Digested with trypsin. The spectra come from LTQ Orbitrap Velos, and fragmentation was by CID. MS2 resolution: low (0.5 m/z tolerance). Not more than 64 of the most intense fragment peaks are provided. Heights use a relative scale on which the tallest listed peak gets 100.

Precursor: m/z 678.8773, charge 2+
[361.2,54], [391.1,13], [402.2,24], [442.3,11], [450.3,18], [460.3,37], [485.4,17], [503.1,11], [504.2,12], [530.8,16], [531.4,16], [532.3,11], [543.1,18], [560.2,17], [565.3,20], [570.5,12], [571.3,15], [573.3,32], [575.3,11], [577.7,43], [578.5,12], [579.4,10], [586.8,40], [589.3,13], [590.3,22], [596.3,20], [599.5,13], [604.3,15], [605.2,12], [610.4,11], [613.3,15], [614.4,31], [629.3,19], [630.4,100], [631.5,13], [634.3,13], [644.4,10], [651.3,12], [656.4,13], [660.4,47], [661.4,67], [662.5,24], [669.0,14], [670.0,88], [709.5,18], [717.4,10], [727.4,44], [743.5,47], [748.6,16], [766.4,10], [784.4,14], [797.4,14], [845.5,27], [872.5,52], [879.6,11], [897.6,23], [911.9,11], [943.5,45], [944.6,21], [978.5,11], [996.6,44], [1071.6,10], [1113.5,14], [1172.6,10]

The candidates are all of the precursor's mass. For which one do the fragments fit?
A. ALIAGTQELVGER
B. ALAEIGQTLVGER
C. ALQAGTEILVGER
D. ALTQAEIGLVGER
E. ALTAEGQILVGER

Answer D: ALTQAEIGLVGER. Matches among the b and y ions: 9 for A, 9 for B, 8 for C, 16 for D and 10 for E.

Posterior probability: 0.99
Matched peaks:
361.2: y3
460.3: y4
573.3: y5
630.4: y6
743.5: y7
872.5: y8
943.5: y9
1071.6: y10
1172.6: y11
586.8: y11++
485.4: b5
614.4: b6
727.4: b7
784.4: b8
897.6: b9
996.6: b10
442.3: y4-H2O
596.3: b6-H2O
709.5: b7-H2O
766.4: b8-H2O
879.6: b9-H2O
978.5: b10-H2O
670.0: prec-H2O++
631.5: y6 isotope
944.6: y9 isotope